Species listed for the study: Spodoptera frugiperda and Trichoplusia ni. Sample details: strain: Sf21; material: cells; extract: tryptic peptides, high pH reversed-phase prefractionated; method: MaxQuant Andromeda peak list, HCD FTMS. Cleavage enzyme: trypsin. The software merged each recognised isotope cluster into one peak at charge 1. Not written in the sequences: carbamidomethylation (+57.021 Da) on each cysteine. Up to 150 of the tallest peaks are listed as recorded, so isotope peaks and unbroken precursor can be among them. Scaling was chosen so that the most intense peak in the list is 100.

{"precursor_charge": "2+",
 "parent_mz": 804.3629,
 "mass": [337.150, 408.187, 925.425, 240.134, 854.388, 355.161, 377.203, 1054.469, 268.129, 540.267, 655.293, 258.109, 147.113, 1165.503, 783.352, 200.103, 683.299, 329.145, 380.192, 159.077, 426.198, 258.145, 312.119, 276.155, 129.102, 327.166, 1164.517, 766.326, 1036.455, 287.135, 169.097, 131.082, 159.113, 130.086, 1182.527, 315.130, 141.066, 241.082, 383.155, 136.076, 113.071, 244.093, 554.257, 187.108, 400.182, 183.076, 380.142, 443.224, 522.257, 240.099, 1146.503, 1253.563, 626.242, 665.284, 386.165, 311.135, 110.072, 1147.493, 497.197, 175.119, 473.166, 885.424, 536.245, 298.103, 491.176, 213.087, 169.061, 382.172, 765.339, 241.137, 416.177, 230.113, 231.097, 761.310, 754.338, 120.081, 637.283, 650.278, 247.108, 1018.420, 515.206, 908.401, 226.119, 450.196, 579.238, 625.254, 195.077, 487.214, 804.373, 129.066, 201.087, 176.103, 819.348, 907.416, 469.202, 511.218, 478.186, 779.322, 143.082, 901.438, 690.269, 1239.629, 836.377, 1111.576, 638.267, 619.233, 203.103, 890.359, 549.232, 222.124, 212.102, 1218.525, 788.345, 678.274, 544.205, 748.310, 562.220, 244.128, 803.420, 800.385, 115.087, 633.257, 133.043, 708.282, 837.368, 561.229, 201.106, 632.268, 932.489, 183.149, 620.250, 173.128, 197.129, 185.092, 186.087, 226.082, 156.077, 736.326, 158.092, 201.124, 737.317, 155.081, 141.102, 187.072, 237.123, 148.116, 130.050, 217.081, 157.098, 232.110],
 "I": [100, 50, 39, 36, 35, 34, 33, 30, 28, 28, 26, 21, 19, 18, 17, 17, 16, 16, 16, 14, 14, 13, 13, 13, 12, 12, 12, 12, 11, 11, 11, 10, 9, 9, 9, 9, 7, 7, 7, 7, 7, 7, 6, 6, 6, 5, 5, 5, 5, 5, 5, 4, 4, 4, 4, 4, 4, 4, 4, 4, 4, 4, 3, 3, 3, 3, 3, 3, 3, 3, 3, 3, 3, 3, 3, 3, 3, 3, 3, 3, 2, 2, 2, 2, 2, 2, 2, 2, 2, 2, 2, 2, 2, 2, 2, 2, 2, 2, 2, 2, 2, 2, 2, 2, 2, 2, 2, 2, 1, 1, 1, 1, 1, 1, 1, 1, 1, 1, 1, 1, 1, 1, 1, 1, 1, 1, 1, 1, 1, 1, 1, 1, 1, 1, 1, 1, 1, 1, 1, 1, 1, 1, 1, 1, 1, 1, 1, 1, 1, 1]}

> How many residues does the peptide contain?
A total of 15 residues.

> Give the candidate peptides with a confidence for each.
[Gln->pyro-Glu]-QGVSAQEAAQDYTEK (99%)

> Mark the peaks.
115.087 int(AA-CO), 129.102 y1-H2O, 130.086 y1-NH3, 131.082 int(SA-CO), 136.076 Imm-Y, 141.066 a2, 143.082 int(AA), 147.113 y1, 148.116 y1 isotope, 157.098 int(GV), 159.077 int(SA), 159.113 int(VS-CO), 169.061 b2, 169.097 int(VS-H2O), 183.076 int(EA-H2O), 187.108 int(VS), 200.103 int(AQ), 201.087 int(EA), 201.106 int(AQ) isotope, 203.103 int(TE-CO), 213.087 int(TE-H2O), 226.119 int(GVS-H2O), 230.113 int(QE-CO), 231.097 int(TE), 240.099 int(QE-H2O), 240.134 a3, 241.137 a3 isotope, 244.093 int(QD), 244.128 int(GVS), 258.109 int(QE), 258.145 y2-H2O, 268.129 b3, 276.155 y2, 287.135 int(SAQ), 311.135 int(AQE-H2O), 315.130 int(AQD), 327.166 a4, 329.145 int(AQE), 337.150 b4-H2O, 355.161 b4, 377.203 y3, 380.142 int(DYT), 386.165 int(AAQD), 400.182 int(AQEA), 408.187 b5-H2O, 416.177 int(SAQE), 426.198 b5, 522.257 y4-H2O, 536.245 b6-H2O, 540.267 y4, 554.257 b6, 637.283 y5-H2O, 638.267 y5-NH3, 655.293 y5, 665.284 b7-H2O, 683.299 b7, 736.326 b8-H2O, 737.317 b8-NH3, 754.338 b8, 765.339 y6-H2O, 766.326 y6-NH3, 783.352 y6, 836.377 y7-H2O, 837.368 y7-NH3, 854.388 y7, 907.416 y8-H2O, 908.401 y8-NH3, 925.425 y8, 1036.455 y9-H2O, 1054.469 y9, 1164.517 y10-H2O, 1165.503 y10-NH3, 1182.527 y10, 1253.563 y11

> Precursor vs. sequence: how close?
The error is +0.1 ppm relative to the theoretical m/z of 804.3628.

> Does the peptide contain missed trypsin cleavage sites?
Zero.

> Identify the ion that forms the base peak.
The ion b4-H2O gives the peak at m/z 337.150; it corresponds to the first 4 residues (QGVS), charge 1+ after loss of water.